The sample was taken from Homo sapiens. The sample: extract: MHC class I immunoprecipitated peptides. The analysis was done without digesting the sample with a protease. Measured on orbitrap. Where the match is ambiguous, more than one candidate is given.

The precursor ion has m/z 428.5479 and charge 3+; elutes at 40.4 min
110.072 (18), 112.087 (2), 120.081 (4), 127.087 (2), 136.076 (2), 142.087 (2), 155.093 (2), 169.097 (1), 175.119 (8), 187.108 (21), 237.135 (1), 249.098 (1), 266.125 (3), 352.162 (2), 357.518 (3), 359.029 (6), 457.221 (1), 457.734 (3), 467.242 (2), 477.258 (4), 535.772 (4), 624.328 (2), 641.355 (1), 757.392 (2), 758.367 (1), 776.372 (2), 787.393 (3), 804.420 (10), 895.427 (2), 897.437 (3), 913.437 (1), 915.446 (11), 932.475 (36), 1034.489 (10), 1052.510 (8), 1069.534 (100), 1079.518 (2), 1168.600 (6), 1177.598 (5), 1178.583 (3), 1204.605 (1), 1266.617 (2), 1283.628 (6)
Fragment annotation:
175.119  y1 +R
641.355  y4 +FYR
804.420  y5 +Y
932.475  y6 +Q
1069.534  y7 +H
1168.600  y8 +V
352.162  b3 +DVH
477.258  y3-NH3
624.328  y4-NH3
787.393  y5-NH3
915.446  y6-NH3
1052.510  y7-NH3
187.108  a2
1283.628  precursor
237.135  int. VH
266.125  int. HQ
467.242  int. FYR
110.072  immonium H
112.087  immonium R-NH3
120.081  immonium F
136.076  immonium Y
Assignment: DVHQYFYRR, probability 0.99
PTMs: none | Calculated mass: 1282.6207 Da | Mass error: +0.9 ppm | Share of listed intensity explained: 81% | Protein match: Deubiquitinating protein VCPIP1 (VCPIP1, Q96JH7) | Protein positions: 434-442